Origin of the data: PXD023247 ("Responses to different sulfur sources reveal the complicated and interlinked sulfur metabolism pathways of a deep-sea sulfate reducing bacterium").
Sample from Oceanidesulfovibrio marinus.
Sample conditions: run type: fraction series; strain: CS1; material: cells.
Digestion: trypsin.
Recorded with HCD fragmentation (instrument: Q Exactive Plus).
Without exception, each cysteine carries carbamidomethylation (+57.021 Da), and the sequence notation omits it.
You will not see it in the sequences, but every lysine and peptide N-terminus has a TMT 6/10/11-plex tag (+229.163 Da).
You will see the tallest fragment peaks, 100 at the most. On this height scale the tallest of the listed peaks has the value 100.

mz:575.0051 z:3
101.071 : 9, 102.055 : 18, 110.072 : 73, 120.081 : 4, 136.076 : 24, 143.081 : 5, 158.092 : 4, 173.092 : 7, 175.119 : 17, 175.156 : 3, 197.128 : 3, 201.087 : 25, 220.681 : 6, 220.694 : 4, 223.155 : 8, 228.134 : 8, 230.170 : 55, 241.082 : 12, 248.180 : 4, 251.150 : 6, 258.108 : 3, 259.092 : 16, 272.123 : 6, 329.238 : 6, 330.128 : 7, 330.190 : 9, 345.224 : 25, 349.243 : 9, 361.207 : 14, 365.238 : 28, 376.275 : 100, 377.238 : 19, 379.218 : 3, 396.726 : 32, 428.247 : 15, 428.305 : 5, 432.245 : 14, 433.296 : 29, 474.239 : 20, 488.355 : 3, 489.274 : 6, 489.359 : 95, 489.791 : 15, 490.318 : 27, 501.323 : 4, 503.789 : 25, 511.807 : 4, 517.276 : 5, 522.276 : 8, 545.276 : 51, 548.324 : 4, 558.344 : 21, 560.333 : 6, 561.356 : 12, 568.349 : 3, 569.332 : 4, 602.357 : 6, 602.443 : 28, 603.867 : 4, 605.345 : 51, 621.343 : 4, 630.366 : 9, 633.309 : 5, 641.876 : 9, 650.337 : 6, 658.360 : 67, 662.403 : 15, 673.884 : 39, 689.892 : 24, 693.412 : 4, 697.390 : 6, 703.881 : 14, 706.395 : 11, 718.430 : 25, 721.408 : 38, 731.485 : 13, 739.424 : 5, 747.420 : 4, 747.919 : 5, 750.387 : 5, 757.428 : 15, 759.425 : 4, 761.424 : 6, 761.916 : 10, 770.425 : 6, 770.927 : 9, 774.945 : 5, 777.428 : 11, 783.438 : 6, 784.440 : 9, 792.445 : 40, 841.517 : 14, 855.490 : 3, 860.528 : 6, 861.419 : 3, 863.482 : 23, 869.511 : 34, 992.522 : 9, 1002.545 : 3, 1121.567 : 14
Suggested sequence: VATGYAAEEILK
Match confidence: near certain
Also possible: none
Modifications: only the fixed ones
Elemental formula: C73[13C]8H133N15[15N]2O23
Theoretical neutral mass: 1721.9969 Da
Matched intensity: 33%
Bonds covered: 10 of 11
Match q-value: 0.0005
From protein: Universal stress protein (DQK91_14600, A0A6P1ZEU8)
Location: 89-100
Precursor neutral mass: 1721.993 Da
Residues the ladder does not order: A2-T3
Explained peaks:
y(1)	376.275
y(2)	489.359
tag ion	230.170
b(6)	792.445
b(5)	721.408
y(3)	602.443
Imm-Y	136.076
b(7)	863.482
b(4)	558.344
Imm-E	102.055
b(9)	1121.567
y(4)	731.485
b(8)	992.522
int(AEE)	330.128
b(1)	329.238
int(AAE)	272.123
y(5)	860.528
b(3)	501.323
p-17(3+)	569.332
a(5)	693.412